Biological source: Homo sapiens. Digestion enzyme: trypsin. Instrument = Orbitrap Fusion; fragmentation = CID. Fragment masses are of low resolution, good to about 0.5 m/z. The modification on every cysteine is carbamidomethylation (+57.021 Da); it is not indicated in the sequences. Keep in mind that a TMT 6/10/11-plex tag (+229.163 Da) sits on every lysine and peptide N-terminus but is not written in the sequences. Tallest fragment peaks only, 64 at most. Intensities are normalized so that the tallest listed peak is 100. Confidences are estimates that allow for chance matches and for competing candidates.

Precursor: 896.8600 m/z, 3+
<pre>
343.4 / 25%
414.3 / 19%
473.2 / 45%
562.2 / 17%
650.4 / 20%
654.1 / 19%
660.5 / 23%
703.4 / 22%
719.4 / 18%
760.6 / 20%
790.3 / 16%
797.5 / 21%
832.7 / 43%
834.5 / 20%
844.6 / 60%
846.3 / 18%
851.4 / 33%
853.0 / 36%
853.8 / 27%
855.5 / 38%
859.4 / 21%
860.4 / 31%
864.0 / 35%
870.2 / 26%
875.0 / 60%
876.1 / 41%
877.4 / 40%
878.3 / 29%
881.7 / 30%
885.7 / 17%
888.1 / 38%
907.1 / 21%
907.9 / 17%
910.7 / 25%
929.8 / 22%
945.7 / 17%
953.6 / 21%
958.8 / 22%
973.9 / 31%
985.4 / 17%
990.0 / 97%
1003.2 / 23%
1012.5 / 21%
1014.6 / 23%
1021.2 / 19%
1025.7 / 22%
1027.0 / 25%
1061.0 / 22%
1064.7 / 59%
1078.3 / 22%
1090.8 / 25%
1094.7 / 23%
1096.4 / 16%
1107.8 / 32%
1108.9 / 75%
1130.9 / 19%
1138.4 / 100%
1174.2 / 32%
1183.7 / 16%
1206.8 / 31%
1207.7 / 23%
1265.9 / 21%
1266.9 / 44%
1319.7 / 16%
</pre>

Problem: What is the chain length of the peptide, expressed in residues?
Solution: 18 amino acid residues.

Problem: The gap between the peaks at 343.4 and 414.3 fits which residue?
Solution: The observed gap, 70.9, agrees with the residue mass of alanine (A), 71.0.

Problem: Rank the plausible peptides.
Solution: IAPASQIDSAWIVYNKPK (confidence 99%)

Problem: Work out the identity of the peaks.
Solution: 343.4 [b1]; 414.3 [b2]; 473.2 [y2]; 660.5 [y7²⁺]; 703.4 [y14³⁺]; 797.5 [b6]; 832.7 [y10²⁺]; 864.0 [b14-H2O²⁺]; 910.7 [b7]; 1025.7 [b8]; 1107.8 [y5]; 1108.9 [b16²⁺]; 1138.4 [y16²⁺]; 1183.7 [b10]; 1206.8 [y6]; 1207.7 [y6 iso1]; 1319.7 [y7]